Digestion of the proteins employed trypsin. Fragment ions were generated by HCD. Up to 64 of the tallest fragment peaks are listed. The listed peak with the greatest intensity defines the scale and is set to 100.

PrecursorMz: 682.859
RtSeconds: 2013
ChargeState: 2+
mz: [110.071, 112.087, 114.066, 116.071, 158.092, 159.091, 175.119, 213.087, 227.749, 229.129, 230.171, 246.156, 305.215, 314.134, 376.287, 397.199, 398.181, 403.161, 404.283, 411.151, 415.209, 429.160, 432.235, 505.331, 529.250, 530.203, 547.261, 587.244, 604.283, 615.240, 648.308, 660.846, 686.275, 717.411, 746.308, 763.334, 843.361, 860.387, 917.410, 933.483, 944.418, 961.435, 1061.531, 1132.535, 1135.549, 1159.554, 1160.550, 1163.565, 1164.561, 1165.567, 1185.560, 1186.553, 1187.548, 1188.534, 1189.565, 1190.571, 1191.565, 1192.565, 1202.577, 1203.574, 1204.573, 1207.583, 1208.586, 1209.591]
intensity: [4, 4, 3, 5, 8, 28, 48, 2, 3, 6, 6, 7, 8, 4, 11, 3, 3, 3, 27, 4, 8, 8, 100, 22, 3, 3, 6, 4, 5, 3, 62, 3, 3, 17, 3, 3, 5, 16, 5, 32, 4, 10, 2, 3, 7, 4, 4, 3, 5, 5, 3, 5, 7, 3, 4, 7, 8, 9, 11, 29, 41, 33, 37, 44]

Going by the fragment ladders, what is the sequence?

With m/z 682.859 and charge 2+, the precursor has a neutral mass of 1363.703 Da.

y series, read from the C-terminus, beginning at water plus a proton (19.018):
y1 175.119: +156.101 = R
y2 246.156: +71.037 = A
y3 432.235: +186.079 = W
y4 547.261: +115.026 = D
y5 648.308: +101.047 = T
y6 763.334: +115.026 = D
y7 860.387: +97.053 = P
y8 961.435: +101.048 = T
Final y -> MH+: 403.28 = V with the terminal +304.21

Series: b; read from: N-terminus; start: a proton (1.007):
b1 404.283: +403.276 = V with the terminal +304.21
b2 505.331: +101.048 = T
b4 717.411: +212.080 = possibly D + P (order not shown)
b6 933.483: +216.072 = possibly D + T, or E + S (order not shown)
Remainder from the last b ion to MH+ minus water: 413.22 = an unread stretch

Peptide match [TMTpro]-VTPDTDWAR; calc. mass 1363.706 Da.

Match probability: 0.99
Fragment annotation: 175.119 [y1] | 246.156 [y2] | 432.235 [y3] | 547.261 [y4] | 648.308 [y5] | 763.334 [y6] | 860.387 [y7] | 961.435 [y8] | 404.283 [b1] | 505.331 [b2] | 717.411 [b4] | 933.483 [b6] | 158.092 [y1-NH3] | 229.129 [y2-NH3] | 415.209 [y3-NH3] | 529.250 [y4-H2O] | 746.308 [y6-NH3] | 843.361 [y7-NH3] | 376.287 [a1] | 213.087 [internal PD] | 314.134 [internal TPD] | 403.161 [internal TDW] | 429.160 [internal PDTD] | 615.240 [internal PDTDW] | 686.275 [internal PDTDWA] | 112.087 [immonium R-NH3] | 159.091 [immonium W] | 305.215 [intact tag]